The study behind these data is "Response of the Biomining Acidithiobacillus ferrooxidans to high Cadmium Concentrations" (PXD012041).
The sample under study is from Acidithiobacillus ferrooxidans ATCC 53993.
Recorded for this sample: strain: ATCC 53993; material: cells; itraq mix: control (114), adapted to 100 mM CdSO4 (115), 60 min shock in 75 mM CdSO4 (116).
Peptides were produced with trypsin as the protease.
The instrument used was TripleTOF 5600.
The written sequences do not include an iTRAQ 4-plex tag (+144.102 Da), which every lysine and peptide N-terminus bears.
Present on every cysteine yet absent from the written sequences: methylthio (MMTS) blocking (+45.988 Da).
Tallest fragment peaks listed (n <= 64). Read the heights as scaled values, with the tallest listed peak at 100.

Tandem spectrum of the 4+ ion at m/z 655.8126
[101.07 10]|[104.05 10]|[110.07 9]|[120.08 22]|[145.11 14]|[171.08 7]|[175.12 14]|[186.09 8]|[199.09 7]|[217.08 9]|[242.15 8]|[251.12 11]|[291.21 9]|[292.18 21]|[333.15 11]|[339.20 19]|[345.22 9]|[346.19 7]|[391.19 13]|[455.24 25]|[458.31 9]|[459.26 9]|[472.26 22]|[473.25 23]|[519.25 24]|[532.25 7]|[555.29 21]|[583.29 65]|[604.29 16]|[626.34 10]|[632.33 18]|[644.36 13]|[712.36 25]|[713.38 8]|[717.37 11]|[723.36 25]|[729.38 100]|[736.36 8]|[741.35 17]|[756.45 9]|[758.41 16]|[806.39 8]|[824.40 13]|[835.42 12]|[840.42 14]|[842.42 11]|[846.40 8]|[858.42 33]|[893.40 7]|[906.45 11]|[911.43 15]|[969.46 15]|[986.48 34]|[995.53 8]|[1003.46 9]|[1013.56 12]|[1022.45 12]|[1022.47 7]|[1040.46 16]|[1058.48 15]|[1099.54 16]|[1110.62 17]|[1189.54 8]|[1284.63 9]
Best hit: FYQASTSEMFGQIQEPLQSER
Chance of being right: 99%
Modified residues: only the fixed ones
Theoretical neutral mass: 2619.2397 Da
Mass error: -7.0 ppm
Share of listed intensity explained: 64%
Organism: Acidithiobacillus ferrooxidans
Precursor neutral mass: 2619.221 Da
Peaks accounted for:
* 104.05 = immonium M
* 120.08 = immonium F
* 175.12 = y1+
* 217.08 = int SE
* 242.15 = int QI
* 251.12 = y4-H2O++
* 292.18 = b1+
* 333.15 = int FGQ
* 339.20 = int PLQ
* 391.19 = y3+
* 455.24 = b2+
* 519.25 = y4+
* 555.29 = a3+
* 583.29 = b3+
* 632.33 = y5+
* 712.36 = y6-NH3+
* 723.36 = b5-H2O+
* 729.38 = y6+
* 741.35 = b5+
* 824.40 = b6-H2O+
* 840.42 = y7-H2O+
* 842.42 = b6+
* 846.40 = y14++
* 858.42 = y7+
* 911.43 = b7-H2O+
* 969.46 = y8-NH3+
* 986.48 = y8+
* 1040.46 = b8-H2O+
* 1058.48 = b8+
* 1189.54 = b9+
* 1284.63 = y11+